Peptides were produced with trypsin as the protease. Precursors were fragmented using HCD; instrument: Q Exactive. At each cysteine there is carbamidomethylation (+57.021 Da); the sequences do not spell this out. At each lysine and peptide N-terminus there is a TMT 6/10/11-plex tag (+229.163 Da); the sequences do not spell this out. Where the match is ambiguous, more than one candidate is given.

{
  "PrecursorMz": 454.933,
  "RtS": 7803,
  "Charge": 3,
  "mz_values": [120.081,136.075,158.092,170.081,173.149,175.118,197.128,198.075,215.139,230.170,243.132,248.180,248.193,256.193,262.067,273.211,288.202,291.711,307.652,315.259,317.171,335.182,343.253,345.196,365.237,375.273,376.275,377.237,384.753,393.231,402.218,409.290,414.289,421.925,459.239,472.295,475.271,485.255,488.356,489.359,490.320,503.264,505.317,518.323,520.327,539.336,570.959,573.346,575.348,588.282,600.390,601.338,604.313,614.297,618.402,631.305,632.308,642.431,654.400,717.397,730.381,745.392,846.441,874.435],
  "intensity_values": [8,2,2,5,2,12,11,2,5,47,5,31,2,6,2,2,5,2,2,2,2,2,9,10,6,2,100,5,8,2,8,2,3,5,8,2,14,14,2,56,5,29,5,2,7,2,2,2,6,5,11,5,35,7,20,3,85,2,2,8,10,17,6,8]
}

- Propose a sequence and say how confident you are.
  * DGTELELK, 99%

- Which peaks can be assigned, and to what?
    376.275 y(1)
  489.359 y(2)
  618.402 y(3)
  345.196 b(1)
  402.218 b(2)
  503.264 b(3)
  632.308 b(4)
  745.392 b(5)
  874.435 b(6)
  600.390 y(3)-H2O
  485.255 b(3)-H2O
  614.297 b(4)-H2O
  475.271 a(3)
  604.313 a(4)
  717.397 a(5)
  846.441 a(6)
  215.139 int(EL-CO)
  243.132 int(EL)
  230.170 whole tag

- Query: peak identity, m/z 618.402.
  Peak at m/z 618.402, assigned y(3): the last 3 residues (ELK), charge 1+.